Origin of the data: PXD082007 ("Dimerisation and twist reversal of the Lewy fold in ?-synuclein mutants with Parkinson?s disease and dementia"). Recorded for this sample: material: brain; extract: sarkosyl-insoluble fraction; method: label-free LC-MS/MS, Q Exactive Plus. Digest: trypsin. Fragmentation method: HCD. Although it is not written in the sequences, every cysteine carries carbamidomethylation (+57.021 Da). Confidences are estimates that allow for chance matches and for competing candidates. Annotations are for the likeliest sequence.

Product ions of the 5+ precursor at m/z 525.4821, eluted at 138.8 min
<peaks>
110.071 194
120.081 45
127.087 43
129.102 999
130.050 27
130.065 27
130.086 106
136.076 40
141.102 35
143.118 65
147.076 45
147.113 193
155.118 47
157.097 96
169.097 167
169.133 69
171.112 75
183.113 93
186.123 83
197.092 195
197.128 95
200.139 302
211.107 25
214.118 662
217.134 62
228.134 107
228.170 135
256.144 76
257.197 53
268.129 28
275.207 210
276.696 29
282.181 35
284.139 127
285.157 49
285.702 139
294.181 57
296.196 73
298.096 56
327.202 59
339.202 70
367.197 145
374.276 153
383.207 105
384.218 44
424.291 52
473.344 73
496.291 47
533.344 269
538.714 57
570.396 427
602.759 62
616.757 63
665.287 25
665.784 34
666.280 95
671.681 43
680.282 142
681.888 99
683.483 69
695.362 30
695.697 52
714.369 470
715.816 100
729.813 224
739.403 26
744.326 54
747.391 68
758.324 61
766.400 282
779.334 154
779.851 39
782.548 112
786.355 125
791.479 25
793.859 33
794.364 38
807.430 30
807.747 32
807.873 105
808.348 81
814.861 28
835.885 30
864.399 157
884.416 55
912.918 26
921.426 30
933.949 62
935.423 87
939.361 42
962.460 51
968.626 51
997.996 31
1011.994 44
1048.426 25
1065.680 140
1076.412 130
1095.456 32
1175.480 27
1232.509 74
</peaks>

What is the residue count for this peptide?
23 amino acid residues.

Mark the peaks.
147.113 [y1 +K]; 275.207 [y2 +K]; 374.276 [y3 +V]; 473.344 [y4 +V]; 570.396 [y5 +P]; 285.702 [y5 2+]; 683.483 [y6 +L]; 782.548 [y7 +V]; 968.626 [y8 +W]; 1065.680 [y9 +P]; 533.344 [y9 2+]; 681.888 [y11 2+ +CH]; 739.403 [y12 2+ +D]; 671.681 [y16 3+]; 695.362 [y17 3+ +A]; 714.369 [y18 3+ +G]; 747.391 [y19 3+ +V]; 766.400 [y20 3+ +G]; 214.118 [b2 +VN]; 327.202 [b3 +L]; 779.851 [b14 2+]; 921.426 [b16 2+ +PW]; 129.102 [y1-H2O]; 130.086 [y1-NH3]; 257.197 [y2-H2O]; 197.092 [b2-NH3]; 367.197 [b4-NH3]; 186.123 [a2]; 143.118 [int. LG-CO]; 157.097 [int. GV]; 169.133 [int. PV-CO]; 171.112 [int. LG]; 197.128 [int. PV]; 200.139 [int. NL-CO]; 228.134 [int. NL]; 228.170 [int. VK]; 256.144 [int. PW-CO]; 284.139 [int. PW]; 285.157 [int. NLG]; 296.196 [int. PVV]; 298.096 [int. CH]; 383.207 [int. PWV]; 424.291 [int. PVVK]; 496.291 [int. PWVL]; 110.071 [Imm-H]; 136.076 [Imm-Y]; 695.697 [y17 3+ isotope]

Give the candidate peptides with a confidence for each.
VNLGVGAYRTDDCHPWVLPVVKK (prob. 99%)

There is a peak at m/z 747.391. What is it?
The ion y19 3+ gives the peak at m/z 747.391; it corresponds to the last 19 residues (VGAYRTDDCHPWVLPVVKK), charge 3+.

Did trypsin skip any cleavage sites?
2: after R9 and K22.

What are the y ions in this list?
y1, y2, y3, y4, y5, y6, y7, y8, y9, y11, y12, y16, y17, y18, y19 and y20.